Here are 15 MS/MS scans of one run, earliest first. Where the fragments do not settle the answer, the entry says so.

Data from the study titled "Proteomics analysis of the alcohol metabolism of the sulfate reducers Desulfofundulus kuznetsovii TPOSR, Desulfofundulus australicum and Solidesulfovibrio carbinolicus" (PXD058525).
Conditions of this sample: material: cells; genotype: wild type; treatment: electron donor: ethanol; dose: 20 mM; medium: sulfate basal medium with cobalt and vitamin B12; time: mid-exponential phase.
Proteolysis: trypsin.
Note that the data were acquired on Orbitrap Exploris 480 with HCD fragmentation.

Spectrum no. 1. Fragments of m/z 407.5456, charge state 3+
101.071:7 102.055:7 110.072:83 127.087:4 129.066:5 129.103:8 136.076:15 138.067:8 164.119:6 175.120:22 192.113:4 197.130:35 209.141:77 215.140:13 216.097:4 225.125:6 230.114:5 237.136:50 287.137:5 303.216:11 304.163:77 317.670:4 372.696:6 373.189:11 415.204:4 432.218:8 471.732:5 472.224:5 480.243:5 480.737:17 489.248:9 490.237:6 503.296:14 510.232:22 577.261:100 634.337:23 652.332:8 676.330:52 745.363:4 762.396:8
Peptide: ELNTQMAEKR as its M+1 isotope (99%)
PTMs: none; Theoretical neutral mass: 1218.6027 Da; Cleavages seen: 6 of 9
Peak annotations:
101.071 7 Imm-Q
102.055 7 a1
110.072 83 none
127.087 4 none
129.066 5 none
129.103 8 none
136.076 15 none
138.067 8 none
164.119 6 none
175.120 22 y1
192.113 4 none
197.130 35 none
209.141 77 none
215.140 13 a2
216.097 4 none
225.125 6 b2-H2O
230.114 5 none
237.136 50 none
287.137 5 none
303.216 11 y2
304.163 77 none
317.670 4 y5^2+
372.696 6 y6-H2O^2+
373.189 11 y6-NH3^2+
415.204 4 none
432.218 8 none
471.732 5 none
472.224 5 none
480.243 5 y8-H2O^2+
480.737 17 y8-NH3^2+
489.248 9 y8^2+
490.237 6 none
503.296 14 y4
510.232 22 none
577.261 100 none
634.337 23 y5
652.332 8 none
676.330 52 none
745.363 4 y6-NH3
762.396 8 y6

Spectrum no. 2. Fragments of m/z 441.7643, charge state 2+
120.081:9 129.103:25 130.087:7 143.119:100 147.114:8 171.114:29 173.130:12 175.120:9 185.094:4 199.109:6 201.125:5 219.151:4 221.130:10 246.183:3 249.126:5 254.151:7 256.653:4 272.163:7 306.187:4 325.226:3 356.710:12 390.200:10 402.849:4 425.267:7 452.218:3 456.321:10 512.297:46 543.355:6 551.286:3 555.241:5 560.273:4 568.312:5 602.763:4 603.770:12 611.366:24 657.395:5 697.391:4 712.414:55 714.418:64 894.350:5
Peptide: GITVSHLR (98%)
PTMs: none; Theoretical neutral mass: 881.5083 Da; Cleavages seen: 5 of 7; Cleavage: one end was not made by the enzyme
Peak annotations:
120.081 9 none
129.103 25 none
130.087 7 none
143.119 100 a2
147.114 8 none
171.114 29 b2
173.130 12 internal TV-CO
175.120 9 y1
185.094 4 none
199.109 6 none
201.125 5 internal TV
219.151 4 none
221.130 10 none
246.183 3 none
249.126 5 none
254.151 7 b3-H2O
256.653 4 y4^2+
272.163 7 b3
306.187 4 y5^2+
325.226 3 none
356.710 12 y6^2+
390.200 10 none
402.849 4 none
425.267 7 y3
452.218 3 none
456.321 10 none
512.297 46 y4
543.355 6 none
551.286 3 none
555.241 5 none
560.273 4 none
568.312 5 none
602.763 4 none
603.770 12 none
611.366 24 y5
657.395 5 none
697.391 4 none
712.414 55 y6
714.418 64 none
894.350 5 none

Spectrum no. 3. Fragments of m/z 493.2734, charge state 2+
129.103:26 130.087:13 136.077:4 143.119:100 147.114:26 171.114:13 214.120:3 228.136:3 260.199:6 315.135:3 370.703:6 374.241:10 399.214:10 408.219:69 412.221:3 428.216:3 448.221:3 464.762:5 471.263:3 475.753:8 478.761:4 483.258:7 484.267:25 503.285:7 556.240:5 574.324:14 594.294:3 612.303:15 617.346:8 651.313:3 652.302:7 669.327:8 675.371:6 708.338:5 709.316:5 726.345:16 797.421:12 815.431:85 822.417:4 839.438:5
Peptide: GIGT[Dehydrated]TAENLK (90%)
PTMs: dehydration on T4; Theoretical neutral mass: 984.5240 Da; Cleavages seen: 9 of 9
Peak annotations:
129.103 26 y1-H2O
130.087 13 y1-NH3
136.077 4 none
143.119 100 a2
147.114 26 y1
171.114 13 b2
214.120 3 none
228.136 3 b3
260.199 6 y2
315.135 3 none
370.703 6 y7-H2O^2+
374.241 10 y3
399.214 10 y8-H2O^2+
408.219 69 y8^2+
412.221 3 b5
428.216 3 internal AENL
448.221 3 none
464.762 5 y9^2+
471.263 3 none
475.753 8 none
478.761 4 none
483.258 7 b6
484.267 25 p-H2O^2+
503.285 7 y4
556.240 5 none
574.324 14 y5
594.294 3 b7-H2O
612.303 15 b7
617.346 8 none
651.313 3 none
652.302 7 none
669.327 8 none
675.371 6 y6
708.338 5 b8-H2O
709.316 5 b8-NH3
726.345 16 b8
797.421 12 y8-H2O
815.431 85 y8
822.417 4 none
839.438 5 b9

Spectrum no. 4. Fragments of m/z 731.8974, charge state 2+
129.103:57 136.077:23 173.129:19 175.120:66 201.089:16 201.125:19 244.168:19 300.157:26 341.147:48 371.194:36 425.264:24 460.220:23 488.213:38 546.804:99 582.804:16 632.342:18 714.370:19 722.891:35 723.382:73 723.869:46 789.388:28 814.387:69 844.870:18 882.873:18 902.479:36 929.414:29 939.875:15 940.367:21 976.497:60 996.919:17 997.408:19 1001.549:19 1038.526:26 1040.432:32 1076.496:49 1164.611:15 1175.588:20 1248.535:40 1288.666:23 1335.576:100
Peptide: AGIEVPERGEHIR (75%)
Peak annotations:
129.103 57 none
136.077 23 none
173.129 19 none
175.120 66 y1
201.089 16 none
201.125 19 none
244.168 19 none
300.157 26 internal GIE
341.147 48 none
371.194 36 b4
425.264 24 y3
460.220 23 none
488.213 38 none
546.804 99 y9^2+
582.804 16 none
632.342 18 none
714.370 19 none
722.891 35 p-H2O^2+
723.382 73 p-NH3^2+
723.869 46 none
789.388 28 none
814.387 69 none
844.870 18 none
882.873 18 none
902.479 36 none
929.414 29 none
939.875 15 none
940.367 21 none
976.497 60 y8-NH3
996.919 17 none
997.408 19 none
1001.549 19 none
1038.526 26 b10
1040.432 32 none
1076.496 49 none
1164.611 15 none
1175.588 20 b11
1248.535 40 none
1288.666 23 b12
1335.576 100 none

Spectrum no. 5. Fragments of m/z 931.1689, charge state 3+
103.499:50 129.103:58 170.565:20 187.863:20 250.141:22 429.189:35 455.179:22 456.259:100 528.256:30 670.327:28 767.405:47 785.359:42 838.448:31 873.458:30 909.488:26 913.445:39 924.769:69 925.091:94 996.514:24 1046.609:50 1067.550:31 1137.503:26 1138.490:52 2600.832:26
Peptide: AKPAVPAPTAAAPGPDPTLASAAPVDPSPR as its M+1 isotope (60%)
Peak annotations:
103.499 50 none
129.103 58 none
170.565 20 none
187.863 20 none
250.141 22 none
429.189 35 none
455.179 22 none
456.259 100 y4
528.256 30 none
670.327 28 none
767.405 47 y7
785.359 42 none
838.448 31 y8
873.458 30 none
909.488 26 y9
913.445 39 none
924.769 69 none
925.091 94 none
996.514 24 y10
1046.609 50 b12
1067.550 31 y11
1137.503 26 none
1138.490 52 none
2600.832 26 none

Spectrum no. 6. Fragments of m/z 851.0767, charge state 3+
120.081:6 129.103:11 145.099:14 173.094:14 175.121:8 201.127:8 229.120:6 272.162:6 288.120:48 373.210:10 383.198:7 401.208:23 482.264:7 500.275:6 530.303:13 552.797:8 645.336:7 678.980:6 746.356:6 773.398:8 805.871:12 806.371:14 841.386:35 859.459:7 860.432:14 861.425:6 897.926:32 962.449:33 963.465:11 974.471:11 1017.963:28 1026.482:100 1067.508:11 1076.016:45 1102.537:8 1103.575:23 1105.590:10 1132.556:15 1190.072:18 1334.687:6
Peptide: TADLVQEIAAASQEQNSGADQINR + a sodium ion in place of a proton (+21.982 Da) (site open) (90%)
Peak annotations:
120.081 6 none
129.103 11 none
145.099 14 a2
173.094 14 b2
175.121 8 y1
201.127 8 internal DL-CO
229.120 6 internal DL
272.162 6 none
288.120 48 b3
373.210 10 a4
383.198 7 b4-H2O
401.208 23 b4
482.264 7 b5-H2O
500.275 6 b5
530.303 13 y4
552.797 8 none
645.336 7 y5
678.980 6 none
746.356 6 none
773.398 8 y7
805.871 12 y15^2+
806.371 14 y15^2+ M+1
841.386 35 y16^2+
859.459 7 none
860.432 14 y8
861.425 6 none
897.926 32 y17^2+
962.449 33 y18^2+
963.465 11 none
974.471 11 y9
1017.963 28 y19-NH3^2+
1026.482 100 y19^2+
1067.508 11 y20-NH3^2+
1076.016 45 y20^2+
1102.537 8 y10
1103.575 23 none
1105.590 10 none
1132.556 15 y21^2+
1190.072 18 y22^2+
1334.687 6 none

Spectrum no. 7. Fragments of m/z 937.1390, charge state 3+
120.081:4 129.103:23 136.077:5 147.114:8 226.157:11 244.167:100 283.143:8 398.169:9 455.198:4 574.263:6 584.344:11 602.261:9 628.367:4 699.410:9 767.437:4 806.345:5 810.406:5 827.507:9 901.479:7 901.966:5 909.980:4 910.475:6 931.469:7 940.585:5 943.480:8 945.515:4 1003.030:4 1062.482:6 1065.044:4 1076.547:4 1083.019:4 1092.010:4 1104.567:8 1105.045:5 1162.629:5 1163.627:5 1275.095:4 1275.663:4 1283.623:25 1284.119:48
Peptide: D[Dehydrated]GKDGFGFNAATGEYEDLIKAGVIDPK (60%); DGKD[Dehydrated]GFGFNAATGEYEDLIKAGVIDPK (25%)
Peak annotations, assuming the first:
120.081 4 Imm-F
129.103 23 y1-H2O
136.077 5 Imm-Y
147.114 8 y1
226.157 11 y2-H2O
244.167 100 y2
283.143 8 b3
398.169 9 b4
455.198 4 b5
574.263 6 a6
584.344 11 none
602.261 9 b6
628.367 4 y6
699.410 9 y7
767.437 4 none
806.345 5 b8
810.406 5 none
827.507 9 y8
901.479 7 y17-NH3^2+
901.966 5 none
909.980 4 y17^2+
910.475 6 y17^2+ M+1
931.469 7 p-NH3^3+
940.585 5 y9
943.480 8 none
945.515 4 y18^2+
1003.030 4 none
1062.482 6 b11
1065.044 4 none
1076.547 4 none
1083.019 4 b21-NH3^2+
1092.010 4 none
1104.567 8 y21^2+
1105.045 5 none
1162.629 5 none
1163.627 5 none
1275.095 4 b25-NH3^2+
1275.663 4 none
1283.623 25 b25^2+
1284.119 48 b25^2+ M+1

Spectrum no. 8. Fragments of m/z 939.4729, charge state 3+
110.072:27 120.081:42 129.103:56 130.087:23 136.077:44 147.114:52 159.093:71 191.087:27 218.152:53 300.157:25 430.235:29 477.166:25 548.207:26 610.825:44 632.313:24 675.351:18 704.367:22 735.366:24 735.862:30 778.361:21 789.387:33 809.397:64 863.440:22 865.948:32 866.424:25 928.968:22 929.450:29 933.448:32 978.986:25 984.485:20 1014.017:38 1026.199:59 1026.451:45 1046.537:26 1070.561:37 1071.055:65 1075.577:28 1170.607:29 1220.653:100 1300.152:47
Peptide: SMEEAKLAVETGYWPLFRYNPDAK as its M+1 isotope (90%)
PTMs: none; Theoretical neutral mass: 2814.3687 Da; Cleavages seen: 10 of 23
Peak annotations:
110.072 27 none
120.081 42 Imm-F
129.103 56 y1-H2O
130.087 23 y1-NH3
136.077 44 Imm-Y
147.114 52 y1
159.093 71 Imm-W
191.087 27 a2
218.152 53 y2
300.157 25 internal AVE
430.235 29 y4
477.166 25 b4
548.207 26 b5
610.825 44 y10^2+
632.313 24 none
675.351 18 none
704.367 22 none
735.366 24 none
735.862 30 none
778.361 21 none
789.387 33 b7
809.397 64 none
863.440 22 y7
865.948 32 none
866.424 25 none
928.968 22 y15^2+
929.450 29 none
933.448 32 p-NH3^3+
978.986 25 none
984.485 20 none
1014.017 38 y17^2+
1026.199 59 none
1026.451 45 none
1046.537 26 b18-NH3^2+
1070.561 37 y18^2+
1071.055 65 y18^2+ M+1
1075.577 28 none
1170.607 29 none
1220.653 100 y10
1300.152 47 none

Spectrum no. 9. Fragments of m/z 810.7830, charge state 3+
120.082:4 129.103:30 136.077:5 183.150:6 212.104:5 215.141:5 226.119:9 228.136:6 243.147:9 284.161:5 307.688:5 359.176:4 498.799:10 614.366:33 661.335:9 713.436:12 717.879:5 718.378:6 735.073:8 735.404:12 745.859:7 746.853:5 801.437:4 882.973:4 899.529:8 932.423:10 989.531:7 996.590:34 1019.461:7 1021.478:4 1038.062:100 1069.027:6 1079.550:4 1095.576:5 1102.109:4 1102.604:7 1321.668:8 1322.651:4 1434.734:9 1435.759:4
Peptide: INKPGGVYMLPELPSVVPGALTR, carrying a sodium ion in place of a proton (+21.982 Da) at an undetermined site (90%)
Peak annotations:
120.082 4 none
129.103 30 none
136.077 5 Imm-Y
183.150 6 none
212.104 5 internal PGG
215.141 5 internal LT
226.119 9 internal PGA
228.136 6 b2
243.147 9 internal NK
284.161 5 internal PSV
307.688 5 y6^2+
359.176 4 none
498.799 10 y10^2+
614.366 33 y6
661.335 9 b12^2+
713.436 12 y7
717.879 5 b13^2+
718.378 6 b13^2+ M+1
735.073 8 y21^3+
735.404 12 y21^3+ M+1
745.859 7 none
746.853 5 none
801.437 4 y15^2+
882.973 4 y16^2+
899.529 8 y9
932.423 10 none
989.531 7 y19^2+
996.590 34 y10
1019.461 7 none
1021.478 4 none
1038.062 100 y20^2+
1069.027 6 none
1079.550 4 none
1095.576 5 none
1102.109 4 y21^2+
1102.604 7 y21^2+ M+1
1321.668 8 b12
1322.651 4 none
1434.734 9 b13
1435.759 4 none

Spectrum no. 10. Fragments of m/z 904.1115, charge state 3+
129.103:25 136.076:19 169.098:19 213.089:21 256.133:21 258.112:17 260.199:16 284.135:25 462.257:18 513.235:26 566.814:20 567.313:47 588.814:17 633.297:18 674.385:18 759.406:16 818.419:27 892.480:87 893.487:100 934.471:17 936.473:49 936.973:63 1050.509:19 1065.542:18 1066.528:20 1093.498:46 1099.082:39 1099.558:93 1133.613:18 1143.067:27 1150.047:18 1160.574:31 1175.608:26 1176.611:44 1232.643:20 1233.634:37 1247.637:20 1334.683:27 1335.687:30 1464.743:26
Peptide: AADPASPDLPFYDAVLTYEGEKN[Deamidated]PK as its M+1 isotope (35%)
Peak annotations:
129.103 25 y1-H2O
136.076 19 Imm-Y
169.098 19 none
213.089 21 none
256.133 21 none
258.112 17 b3
260.199 16 none
284.135 25 none
462.257 18 none
513.235 26 b6
566.814 20 none
567.313 47 none
588.814 17 none
633.297 18 none
674.385 18 none
759.406 16 none
818.419 27 none
892.480 87 none
893.487 100 none
934.471 17 none
936.473 49 y16^2+
936.973 63 y16^2+ M+1
1050.509 19 y18^2+
1065.542 18 none
1066.528 20 y9
1093.498 46 none
1099.082 39 none
1099.558 93 none
1133.613 18 none
1143.067 27 none
1150.047 18 none
1160.574 31 none
1175.608 26 none
1176.611 44 none
1232.643 20 none
1233.634 37 none
1247.637 20 none
1334.683 27 none
1335.687 30 none
1464.743 26 y13

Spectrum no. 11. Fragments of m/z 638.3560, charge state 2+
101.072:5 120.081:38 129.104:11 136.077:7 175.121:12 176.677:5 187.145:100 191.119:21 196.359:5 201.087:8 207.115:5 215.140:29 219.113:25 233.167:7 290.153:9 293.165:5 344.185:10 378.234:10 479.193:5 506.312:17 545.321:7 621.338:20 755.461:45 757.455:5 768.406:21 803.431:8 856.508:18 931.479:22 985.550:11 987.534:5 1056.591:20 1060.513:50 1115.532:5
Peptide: FAAETPLAWLR as its M+1 isotope (99%)
PTMs: none; Theoretical neutral mass: 1273.6819 Da; Cleavages seen: 6 of 10
Peak annotations:
101.072 5 none
120.081 38 Imm-F
129.104 11 none
136.077 7 none
175.121 12 y1
176.677 5 none
187.145 100 none
191.119 21 a2
196.359 5 none
201.087 8 none
207.115 5 none
215.140 29 none
219.113 25 b2
233.167 7 none
290.153 9 b3
293.165 5 none
344.185 10 none
378.234 10 y6^2+
479.193 5 none
506.312 17 none
545.321 7 y4
621.338 20 none
755.461 45 y6
757.455 5 none
768.406 21 none
803.431 8 none
856.508 18 y7
931.479 22 none
985.550 11 y8
987.534 5 none
1056.591 20 y9
1060.513 50 none
1115.532 5 none

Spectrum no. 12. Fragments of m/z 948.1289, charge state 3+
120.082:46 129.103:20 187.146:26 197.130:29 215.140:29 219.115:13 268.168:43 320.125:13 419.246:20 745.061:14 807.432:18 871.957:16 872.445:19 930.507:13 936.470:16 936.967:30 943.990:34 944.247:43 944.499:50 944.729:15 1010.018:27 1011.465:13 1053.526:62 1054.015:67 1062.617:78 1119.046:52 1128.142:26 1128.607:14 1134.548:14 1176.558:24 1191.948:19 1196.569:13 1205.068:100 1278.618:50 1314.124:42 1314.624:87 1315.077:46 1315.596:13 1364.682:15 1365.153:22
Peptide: ITAFGDMSFEELALENNRTPADIMR as its M+1 isotope (90%)
PTMs: none; Theoretical neutral mass: 2840.3473 Da; Cleavages seen: 11 of 24
Peak annotations:
120.082 46 Imm-F
129.103 20 none
187.146 26 a2
197.130 29 b2-H2O
215.140 29 b2
219.115 13 internal AF
268.168 43 b3-H2O
320.125 13 internal FGD
419.246 20 y3
745.061 14 none
807.432 18 y14^2+
871.957 16 y15^2+
872.445 19 none
930.507 13 none
936.470 16 y16^2+
936.967 30 y16^2+ M+1
943.990 34 none
944.247 43 none
944.499 50 none
944.729 15 none
1010.018 27 y17^2+
1011.465 13 b18-NH3^2+
1053.526 62 y18^2+
1054.015 67 none
1062.617 78 none
1119.046 52 b20^2+
1128.142 26 none
1128.607 14 none
1134.548 14 none
1176.558 24 y20^2+
1191.948 19 none
1196.569 13 y21-NH3^2+
1205.068 100 y21^2+
1278.618 50 y22^2+
1314.124 42 y23^2+
1314.624 87 y23^2+ M+1
1315.077 46 none
1315.596 13 none
1364.682 15 none
1365.153 22 none

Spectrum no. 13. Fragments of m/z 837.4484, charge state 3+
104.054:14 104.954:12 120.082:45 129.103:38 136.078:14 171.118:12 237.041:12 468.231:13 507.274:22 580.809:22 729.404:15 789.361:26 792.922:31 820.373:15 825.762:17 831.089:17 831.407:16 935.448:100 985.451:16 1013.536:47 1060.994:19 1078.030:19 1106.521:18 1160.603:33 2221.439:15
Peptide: RTSQQLVAEFLTTVPGASEEFAK as its M+1 isotope (60%)
Peak annotations:
104.054 14 none
104.954 12 none
120.082 45 Imm-F
129.103 38 y1-H2O
136.078 14 none
171.118 12 none
237.041 12 none
468.231 13 y9^2+
507.274 22 b9^2+
580.809 22 b10^2+
729.404 15 b13-H2O^2+
789.361 26 none
792.922 31 none
820.373 15 y8-H2O
825.762 17 none
831.089 17 p-H2O^3+
831.407 16 none
935.448 100 y9
985.451 16 none
1013.536 47 b9
1060.994 19 none
1078.030 19 none
1106.521 18 none
1160.603 33 b10
2221.439 15 none

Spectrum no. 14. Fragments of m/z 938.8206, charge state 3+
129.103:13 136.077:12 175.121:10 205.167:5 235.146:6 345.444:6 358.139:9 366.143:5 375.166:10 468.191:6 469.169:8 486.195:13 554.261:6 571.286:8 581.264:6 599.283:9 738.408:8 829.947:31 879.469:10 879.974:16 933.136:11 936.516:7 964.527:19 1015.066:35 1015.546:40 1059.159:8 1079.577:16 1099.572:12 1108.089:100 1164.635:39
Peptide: AGDGGQLGETGLVGQSQAMRDLAALIER as its M+1 isotope (90%)
PTMs: none; Theoretical neutral mass: 2812.4138 Da; Cleavages seen: 9 of 27
Peak annotations:
129.103 13 none
136.077 12 none
175.121 10 y1
205.167 5 none
235.146 6 none
345.444 6 none
358.139 9 b5
366.143 5 none
375.166 10 none
468.191 6 b6-H2O
469.169 8 b6-NH3
486.195 13 b6
554.261 6 none
571.286 8 a7
581.264 6 b7-H2O
599.283 9 b7
738.408 8 none
829.947 31 y15^2+
879.469 10 y16^2+
879.974 16 y16^2+ M+1
933.136 11 none
936.516 7 none
964.527 19 y18^2+
1015.066 35 y19^2+
1015.546 40 none
1059.159 8 none
1079.577 16 y20^2+
1099.572 12 y21-NH3^2+
1108.089 100 y21^2+
1164.635 39 y22^2+

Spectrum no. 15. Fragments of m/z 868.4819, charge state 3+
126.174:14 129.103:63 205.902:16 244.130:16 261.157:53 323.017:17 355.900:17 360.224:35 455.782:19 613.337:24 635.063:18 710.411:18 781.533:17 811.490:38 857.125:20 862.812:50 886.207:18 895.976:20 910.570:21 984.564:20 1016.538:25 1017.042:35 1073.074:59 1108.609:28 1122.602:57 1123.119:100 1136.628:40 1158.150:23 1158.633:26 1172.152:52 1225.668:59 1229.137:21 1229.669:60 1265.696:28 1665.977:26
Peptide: MSRPLLIVAEDIEGEALATLVVNK plus a sodium ion in place of a proton (+21.982 Da), site not determined (40%)
Peak annotations:
126.174 14 none
129.103 63 y1-H2O
205.902 16 none
244.130 16 y2-NH3
261.157 53 y2
323.017 17 none
355.900 17 none
360.224 35 y3
455.782 19 b8^2+
613.337 24 b11^2+
635.063 18 none
710.411 18 none
781.533 17 none
811.490 38 b7
857.125 20 none
862.812 50 p-NH3^3+
886.207 18 none
895.976 20 none
910.570 21 b8
984.564 20 none
1016.538 25 b19^2+
1017.042 35 b19^2+ M+1
1073.074 59 b20^2+
1108.609 28 none
1122.602 57 b21^2+
1123.119 100 none
1136.628 40 y11
1158.150 23 none
1158.633 26 none
1172.152 52 b22^2+
1225.668 59 b11
1229.137 21 b23^2+
1229.669 60 none
1265.696 28 y12
1665.977 26 none